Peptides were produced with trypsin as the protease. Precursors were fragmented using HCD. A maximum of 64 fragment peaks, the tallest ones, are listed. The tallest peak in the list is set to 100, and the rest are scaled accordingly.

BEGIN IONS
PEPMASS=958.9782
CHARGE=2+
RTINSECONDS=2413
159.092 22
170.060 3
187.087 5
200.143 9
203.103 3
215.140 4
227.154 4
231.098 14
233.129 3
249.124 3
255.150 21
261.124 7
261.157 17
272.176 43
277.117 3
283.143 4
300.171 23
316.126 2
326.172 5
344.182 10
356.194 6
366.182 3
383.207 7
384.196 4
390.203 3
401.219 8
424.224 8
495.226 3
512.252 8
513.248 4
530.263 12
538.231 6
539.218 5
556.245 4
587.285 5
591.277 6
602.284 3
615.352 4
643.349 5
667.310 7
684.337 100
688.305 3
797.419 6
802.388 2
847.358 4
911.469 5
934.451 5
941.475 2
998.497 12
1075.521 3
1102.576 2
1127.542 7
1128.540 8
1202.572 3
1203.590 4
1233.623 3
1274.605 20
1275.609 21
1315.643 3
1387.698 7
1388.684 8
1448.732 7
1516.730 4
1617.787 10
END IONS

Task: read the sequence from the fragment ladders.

Neutral mass 1915.942 Da (precursor m/z 958.9782, 2+).

y series from the C-terminal end, starting value H2O + H+ (19.018):
y2 261.157: +242.139 = a mass that would fit E + L/I, or K + N
y3 424.224: +163.067 = Y
y4 587.285: +163.061 = Y
y5 684.337: +97.052 = P
y6 797.419: +113.082 = L/I
y7 911.469: +114.050 = N
y8 998.497: +87.028 = S
y9 1127.542: +129.045 = E
y10 1274.605: +147.063 = F
y11 1387.698: +113.093 = L/I
y12 1516.730: +129.032 = E
y13 1617.787: +101.057 = T
Remaining mass between the last y ion and MH+: 299.16 = a mass that would fit L/I + W

Beginning at a proton (1.007), read the b ions from the N-terminus:
b2 300.171: +299.164 = a mass that would fit L/I + W
b3 401.219: +101.048 = T
b4 530.263: +129.044 = E
b5 643.349: +113.086 = L/I
b 1233.623: +590.274 = a gap, not read here

What the steps support is <gap 299.164>TELFESNLPYY<gap 242.139>; they leave the rest open. L = Leu or Ile.

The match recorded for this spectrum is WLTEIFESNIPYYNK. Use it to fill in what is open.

WL accounts for the 299.164 gap (calc. 299.163).
NK accounts for the 242.139 gap (calc. 242.138).
Its calculated mass is 1915.936 Da, and the precursor gives 1915.942.

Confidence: confident
Marked peaks: 684.337 (y5); 272.176 (a2); 300.171 (b2); 159.092 (W immonium); 1275.609 (y10 iso1); 1274.605 (y10); 261.157 (y2); 231.098 (internal TE); 998.497 (y8); 530.263 (b4); 344.182 (internal LTE); 1617.787 (y13); 401.219 (b3); 424.224 (y3); 1128.540 (y9 iso1); 512.252 (b4-18); 667.310 (y5-17); 1387.698 (y11); 261.124 (internal PY); 1127.542 (y9); 383.207 (b3-18); 797.419 (y6); 538.231 (internal PYYN); 911.469 (y7); 587.285 (y4); 643.349 (b5); 326.172 (internal LTE-18); 215.140 (internal LT); 1516.730 (y12); 615.352 (a5); 1233.623 (b10); 203.103 (internal TE-28); 277.117 (internal FE); 233.129 (internal PY-28); 390.203 (internal EIF); 249.124 (internal FE-28)